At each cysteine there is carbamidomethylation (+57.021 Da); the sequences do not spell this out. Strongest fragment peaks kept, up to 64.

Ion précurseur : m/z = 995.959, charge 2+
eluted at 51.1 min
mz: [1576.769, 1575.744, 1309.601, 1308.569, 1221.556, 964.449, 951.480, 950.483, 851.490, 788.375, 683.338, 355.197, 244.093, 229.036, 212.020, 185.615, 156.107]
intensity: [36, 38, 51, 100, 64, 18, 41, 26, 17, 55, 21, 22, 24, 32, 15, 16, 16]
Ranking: {"TAQDPGISPSQSLCAESSR": "low"}
Precursor neutral mass: 1989.903 Da
Annotation:
1308.57	y12
1221.56	y11
788.38	y15²⁺
1575.74	y15
244.09	internal QD
355.20	internal PGIS
683.34	b7

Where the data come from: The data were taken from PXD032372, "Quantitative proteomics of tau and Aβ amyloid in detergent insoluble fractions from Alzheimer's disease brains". Derived from Homo sapiens. Sample conditions: material: frontal cortex; clinical group: Alzheimer's disease. Digested with trypsin. Note that the data were acquired on Orbitrap Eclipse with HCD fragmentation.